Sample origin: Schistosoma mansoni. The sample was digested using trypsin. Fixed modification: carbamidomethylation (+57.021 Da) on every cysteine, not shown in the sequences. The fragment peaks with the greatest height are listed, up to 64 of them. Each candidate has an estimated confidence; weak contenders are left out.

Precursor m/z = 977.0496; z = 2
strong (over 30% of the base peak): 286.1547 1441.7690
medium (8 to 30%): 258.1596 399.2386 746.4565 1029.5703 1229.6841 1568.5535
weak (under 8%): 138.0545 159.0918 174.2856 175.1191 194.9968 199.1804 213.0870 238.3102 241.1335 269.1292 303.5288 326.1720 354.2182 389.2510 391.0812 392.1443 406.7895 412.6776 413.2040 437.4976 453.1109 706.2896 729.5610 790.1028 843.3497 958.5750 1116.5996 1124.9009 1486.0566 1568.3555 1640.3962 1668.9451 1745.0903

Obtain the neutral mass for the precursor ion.
Applying (m/z − 1.00728) × 2 yields 1952.085 Da.

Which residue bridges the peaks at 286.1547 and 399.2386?
Taking the difference yields 113.0839, in agreement with leucine or isoleucine (L/I), residue mass 113.0841.

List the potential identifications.
1) WVLIPDLSPGEPFIITR (confident)

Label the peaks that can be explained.
159.0918,imm. W
175.1191,y1
213.0870,internal-PD
258.1596,a2
286.1547,b2
326.1720,internal-IPD
389.2510,y3
399.2386,b3
413.2040,internal-PDLS
746.4565,y6
1029.5703,y9
1116.5996,y10
1229.6841,y11
1441.7690,y13

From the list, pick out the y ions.
y1, y3, y6, y9, y10, y11 and y13.

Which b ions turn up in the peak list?
b2 and b3.

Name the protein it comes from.
Tyrosine--tRNA ligase (A0A3Q0KLH2), residues 703 to 719.